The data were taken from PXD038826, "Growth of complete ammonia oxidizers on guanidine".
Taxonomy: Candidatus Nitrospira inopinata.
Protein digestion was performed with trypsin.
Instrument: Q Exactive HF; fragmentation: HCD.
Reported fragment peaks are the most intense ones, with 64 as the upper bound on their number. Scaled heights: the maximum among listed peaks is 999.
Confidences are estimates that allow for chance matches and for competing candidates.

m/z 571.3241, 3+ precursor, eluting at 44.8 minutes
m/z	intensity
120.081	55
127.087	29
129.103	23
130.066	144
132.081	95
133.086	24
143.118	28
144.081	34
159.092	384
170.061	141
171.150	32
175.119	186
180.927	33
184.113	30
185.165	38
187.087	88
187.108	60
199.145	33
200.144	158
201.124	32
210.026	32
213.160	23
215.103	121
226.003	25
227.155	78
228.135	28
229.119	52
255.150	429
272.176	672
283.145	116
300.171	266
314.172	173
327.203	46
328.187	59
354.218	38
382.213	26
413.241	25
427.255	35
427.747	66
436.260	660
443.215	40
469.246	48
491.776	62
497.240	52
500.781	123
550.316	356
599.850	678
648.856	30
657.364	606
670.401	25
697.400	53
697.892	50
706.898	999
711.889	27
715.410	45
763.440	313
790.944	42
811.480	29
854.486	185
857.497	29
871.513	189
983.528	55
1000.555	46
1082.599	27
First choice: WLVDVVEPSGSVLRR [99%]
Mods: none
Monoisotopic mass: 1710.9417 Da
Precursor error: +5.1 ppm
Cleavages seen: 8 of 14
Precursor neutral mass: 1710.950 Da
Residues whose order the peaks leave open: P8-R14
Fragment assignments:
120.081	55	none
127.087	29	none
129.103	23	none
130.066	144	none
132.081	95	none
133.086	24	none
143.118	28	none
144.081	34	none
159.092	384	imm W
170.061	141	none
171.150	32	int(VV-CO)
175.119	186	y1
180.927	33	none
184.113	30	none
185.165	38	int(LV-CO)
187.087	88	none
187.108	60	int(SV)
199.145	33	int(VV)
200.144	158	none
201.124	32	int(VE-CO)
210.026	32	none
213.160	23	int(LV)
215.103	121	int(VD)
226.003	25	none
227.155	78	none
228.135	28	none
229.119	52	int(VE)
255.150	429	none
272.176	672	a2
283.145	116	none
300.171	266	b2
314.172	173	int(VDV)
327.203	46	none
328.187	59	int(LVD)
354.218	38	none
382.213	26	none
413.241	25	int(VDVV)
427.255	35	y8-H2O++
427.747	66	y8-NH3++
436.260	660	y8++
443.215	40	int(DVVE)
469.246	48	none
491.776	62	y9-H2O++
497.240	52	none
500.781	123	y9++
550.316	356	y10++
599.850	678	y11++
648.856	30	y12-NH3++
657.364	606	y12++
670.401	25	y6-NH3
697.400	53	none
697.892	50	y13-H2O++
706.898	999	y13++
711.889	27	none
715.410	45	none
763.440	313	y14++
790.944	42	none
811.480	29	none
854.486	185	y8-NH3
857.497	29	none
871.513	189	y8
983.528	55	y9-NH3
1000.555	46	y9
1082.599	27	y10-NH3